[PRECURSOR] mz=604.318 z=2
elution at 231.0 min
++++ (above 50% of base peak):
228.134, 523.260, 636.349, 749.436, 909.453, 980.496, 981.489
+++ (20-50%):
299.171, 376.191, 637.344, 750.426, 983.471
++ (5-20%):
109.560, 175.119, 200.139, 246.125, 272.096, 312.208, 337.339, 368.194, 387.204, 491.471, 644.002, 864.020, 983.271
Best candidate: [+43.0058]-AIAC[+57.0215]LLFGGSR, probability 99%
Mods: carbamylation on the N-terminus and carbamidomethylation on C4
Elemental formula: C52H86N16O15S
Monoisotopic mass: 1206.6179 Da
Cleavages seen: 7 of 10
Stretches of unproven order: A1-I2, G8-S10
Peaks accounted for:
m/z 175.119: y1
m/z 200.139: a2
m/z 228.134: b2
m/z 299.171: b3
m/z 376.191: y4
m/z 387.204: int. C[+57.0215]LL
m/z 523.260: y5
m/z 636.349: y6
m/z 749.436: y7
m/z 909.453: y8
m/z 980.496: y9

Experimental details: Species of origin: Homo sapiens. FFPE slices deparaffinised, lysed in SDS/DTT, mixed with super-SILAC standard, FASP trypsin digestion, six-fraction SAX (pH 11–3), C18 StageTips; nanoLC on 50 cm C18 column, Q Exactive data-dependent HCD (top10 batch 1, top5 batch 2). Sample details: material: formalin-fixed paraffin-embedded tumor tissue; clinical group: diffuse large B-cell lymphoma; mixed: patient tumor and super-SILAC cell line standard; extract: tryptic peptides, strong anion exchange fractionation. Protease used: trypsin. Fragmentation method: HCD.